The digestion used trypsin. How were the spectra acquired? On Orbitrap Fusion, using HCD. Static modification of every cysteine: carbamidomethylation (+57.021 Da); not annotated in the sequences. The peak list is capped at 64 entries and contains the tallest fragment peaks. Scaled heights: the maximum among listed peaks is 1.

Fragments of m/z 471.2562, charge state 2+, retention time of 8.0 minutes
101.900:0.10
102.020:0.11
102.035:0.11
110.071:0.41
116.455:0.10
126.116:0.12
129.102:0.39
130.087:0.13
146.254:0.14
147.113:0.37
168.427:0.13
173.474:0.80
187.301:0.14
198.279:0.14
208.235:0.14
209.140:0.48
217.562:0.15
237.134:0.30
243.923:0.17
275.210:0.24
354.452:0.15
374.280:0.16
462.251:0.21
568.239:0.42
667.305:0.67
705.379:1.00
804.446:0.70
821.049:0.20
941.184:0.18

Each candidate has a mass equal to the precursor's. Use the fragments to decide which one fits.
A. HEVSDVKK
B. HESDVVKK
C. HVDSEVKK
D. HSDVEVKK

Result: C, HVDSEVKK. Matched b and y fragment ions: 6 for A, 6 for B, 8 for C and 6 for D.

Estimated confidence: 0.99
Fragment assignments:
- y1, 147.11
- y2, 275.21
- y3, 374.28
- y6, 705.38
- y7, 804.45
- b2, 237.13
- b5, 568.24
- b6, 667.31
- y1-H2O, 129.10
- y1-NH3, 130.09
- a2, 209.14
- p-H2O++, 462.25
- immonium H, 110.07